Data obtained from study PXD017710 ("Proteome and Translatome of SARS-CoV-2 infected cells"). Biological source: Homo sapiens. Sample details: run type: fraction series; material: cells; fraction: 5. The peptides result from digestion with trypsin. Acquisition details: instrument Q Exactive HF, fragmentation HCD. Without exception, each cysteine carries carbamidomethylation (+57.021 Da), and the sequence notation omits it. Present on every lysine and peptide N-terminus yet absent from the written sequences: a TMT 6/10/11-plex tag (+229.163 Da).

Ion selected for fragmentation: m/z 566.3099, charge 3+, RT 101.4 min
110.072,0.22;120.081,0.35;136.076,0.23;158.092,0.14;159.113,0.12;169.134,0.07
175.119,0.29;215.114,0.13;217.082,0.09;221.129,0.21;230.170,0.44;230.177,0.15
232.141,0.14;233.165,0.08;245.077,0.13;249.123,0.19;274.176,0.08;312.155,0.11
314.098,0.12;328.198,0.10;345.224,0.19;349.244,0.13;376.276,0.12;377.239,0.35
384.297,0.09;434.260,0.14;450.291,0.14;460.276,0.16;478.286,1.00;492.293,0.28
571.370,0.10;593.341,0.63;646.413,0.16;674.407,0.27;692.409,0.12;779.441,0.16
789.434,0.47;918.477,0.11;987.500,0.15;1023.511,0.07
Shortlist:
1) FTPVDESVTFIGR - near certain, 99%
Modified residues: only the fixed ones
Molecular formula: C75[13C]4H122N17[15N]O23
Calculated mass: 1695.9035 Da
Matched intensity: 81%
Bond coverage: 11 of 12
Protein match: WASH complex subunit 5 (WASHC5, Q12768)
Residues: 811-823
What each peak is:
478.286 → b2
593.341 → y5
789.434 → b5
230.170 → cleaved tag
120.081 → imm(F)
377.239 → b1
175.119 → y1
492.293 → y4
674.407 → b4
221.129 → internal-TF-CO
345.224 → y3
249.123 → internal-TF
646.413 → a4
460.276 → b2-H2O
779.441 → y7
987.500 → b7-H2O
232.141 → y2
158.092 → y1-NH3
450.291 → a2
245.077 → internal-DE
215.114 → y2-NH3
349.244 → a1
692.409 → y6
312.155 → internal-PVD
918.477 → b6
328.198 → y3-NH3
217.082 → internal-ES
1023.511 → y9